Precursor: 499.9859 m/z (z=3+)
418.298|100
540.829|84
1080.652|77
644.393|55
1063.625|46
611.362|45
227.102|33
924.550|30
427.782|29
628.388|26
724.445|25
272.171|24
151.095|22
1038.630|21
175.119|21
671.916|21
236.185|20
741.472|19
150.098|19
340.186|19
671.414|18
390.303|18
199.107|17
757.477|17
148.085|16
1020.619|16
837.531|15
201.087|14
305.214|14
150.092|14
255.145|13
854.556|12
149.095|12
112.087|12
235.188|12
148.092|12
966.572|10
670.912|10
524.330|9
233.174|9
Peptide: [TMTpro]-IPELLSLRPR
Confidence: 99%
Alternatives: nothing close
PTMs: a TMTpro tag on the N-terminus | Matched intensity: 74% | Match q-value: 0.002 | Protein match: RNA-binding protein 42 (RBM42, Q9BTD8) | Location: 314-323 | Observed mass: 1496.936 Da
Fragment assignments:
112.087 imm R-NH3
175.119 y1
199.107 PE-CO internal
227.102 PE internal
255.145 y2-NH3
272.171 y2
305.214 cleaved tag
340.186 PEL internal
390.303 a1
418.298 b1
427.782 y7 2+
524.330 y4-NH3
540.829 y9 2+
611.362 y5-NH3
628.388 y5
644.393 b3
724.445 y6-NH3
741.472 y6
757.477 b4
837.531 y7-NH3
854.556 y7
966.572 y8-NH3
1063.625 y9-NH3
1080.652 y9

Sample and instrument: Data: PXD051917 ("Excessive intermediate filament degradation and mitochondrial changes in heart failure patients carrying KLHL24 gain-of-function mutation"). Material from Homo sapiens was analysed. Protein cleavage by trypsin. Instrument: Orbitrap Exploris 480; fragmentation: HCD.